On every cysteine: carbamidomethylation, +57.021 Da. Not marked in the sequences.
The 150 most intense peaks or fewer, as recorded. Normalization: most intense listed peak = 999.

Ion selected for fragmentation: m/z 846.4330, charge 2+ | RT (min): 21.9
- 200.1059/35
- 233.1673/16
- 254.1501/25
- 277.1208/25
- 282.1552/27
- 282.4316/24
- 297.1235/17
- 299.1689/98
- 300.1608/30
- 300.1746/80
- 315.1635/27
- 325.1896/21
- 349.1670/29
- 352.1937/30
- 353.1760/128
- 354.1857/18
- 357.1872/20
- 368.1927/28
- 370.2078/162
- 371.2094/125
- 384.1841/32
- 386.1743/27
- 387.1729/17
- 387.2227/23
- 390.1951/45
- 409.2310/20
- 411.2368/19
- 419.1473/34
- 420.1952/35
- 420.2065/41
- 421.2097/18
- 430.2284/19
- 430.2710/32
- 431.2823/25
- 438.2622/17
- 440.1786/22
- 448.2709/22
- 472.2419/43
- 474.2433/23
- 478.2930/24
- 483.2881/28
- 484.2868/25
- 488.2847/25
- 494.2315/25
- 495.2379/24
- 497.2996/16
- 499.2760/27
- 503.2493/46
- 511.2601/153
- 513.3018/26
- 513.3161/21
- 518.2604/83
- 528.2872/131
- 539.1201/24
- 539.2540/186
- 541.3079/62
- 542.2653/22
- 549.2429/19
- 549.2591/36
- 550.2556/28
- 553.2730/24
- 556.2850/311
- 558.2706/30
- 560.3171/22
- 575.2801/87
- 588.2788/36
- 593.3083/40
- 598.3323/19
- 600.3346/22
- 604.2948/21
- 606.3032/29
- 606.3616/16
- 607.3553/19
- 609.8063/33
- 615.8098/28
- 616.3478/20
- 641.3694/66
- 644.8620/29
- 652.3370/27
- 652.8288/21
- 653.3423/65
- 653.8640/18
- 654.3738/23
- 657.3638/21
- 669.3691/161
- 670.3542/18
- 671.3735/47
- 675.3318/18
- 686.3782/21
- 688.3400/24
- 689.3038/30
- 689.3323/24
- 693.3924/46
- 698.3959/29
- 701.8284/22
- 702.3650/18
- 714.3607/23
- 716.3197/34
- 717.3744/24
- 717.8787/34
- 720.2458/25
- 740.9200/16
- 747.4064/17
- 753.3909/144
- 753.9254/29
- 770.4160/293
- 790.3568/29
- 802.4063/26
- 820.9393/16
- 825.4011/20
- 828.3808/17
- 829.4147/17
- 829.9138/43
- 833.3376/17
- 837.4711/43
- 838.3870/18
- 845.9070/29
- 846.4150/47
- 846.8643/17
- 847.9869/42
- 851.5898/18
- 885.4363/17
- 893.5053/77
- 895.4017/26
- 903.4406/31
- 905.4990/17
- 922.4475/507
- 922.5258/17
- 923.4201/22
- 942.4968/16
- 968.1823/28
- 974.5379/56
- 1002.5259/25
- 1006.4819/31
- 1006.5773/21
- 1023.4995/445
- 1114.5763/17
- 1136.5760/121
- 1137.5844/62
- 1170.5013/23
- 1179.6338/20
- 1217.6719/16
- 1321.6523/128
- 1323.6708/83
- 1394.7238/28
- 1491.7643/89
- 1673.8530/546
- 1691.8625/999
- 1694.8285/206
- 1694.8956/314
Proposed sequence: QAVAWLTPYIEADSK - secure
PTMs: none | Molecular formula: C78H118N18O24 | Monoisotopic mass: 1690.8566 Da | Precursor mass error: -3.1 ppm | Matched intensity: 46% | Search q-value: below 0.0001 | Protein match: Methionine synthase (Amuc_1961, B2UNQ8) | Precursor neutral mass: 1690.851 Da | Residues whose order the peaks leave open: Q1-A2, Y9-I10, D13-K15
Assigned peaks: b2 at 200.1059; b3 at 299.1689; y3 at 349.1670; b4-H2O at 352.1937; b4-NH3 at 353.1760; b4 at 370.2078; y4 at 420.2065; y4 M+1 at 421.2097; y9-H2O(2+) at 503.2493; a5 at 528.2872; b5-NH3 at 539.2540; y5 at 549.2429; b5 at 556.2850; a6 at 641.3694; b6-NH3 at 652.3370; y11-H2O(2+) at 652.8288; b6 at 669.3691; y12-H2O(2+) at 688.3400; b7-NH3 at 753.3909; b7 at 770.4160; y7 at 825.4011; y8 at 922.4475; y9-NH3 at 1006.4819; y9 at 1023.4995; y10 at 1136.5760; y10 M+1 at 1137.5844; parent at 1691.8625

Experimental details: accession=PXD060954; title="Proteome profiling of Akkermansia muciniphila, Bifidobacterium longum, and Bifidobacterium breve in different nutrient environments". Derived from Akkermansia muciniphila ATCC BAA-835. Sample details: strain: ATCC BAA-835; treatment: monoculture; medium: BHI base medium; material: cell pellet; time: 24 h. Digestion was done with trypsin. MS used: timsTOF Pro.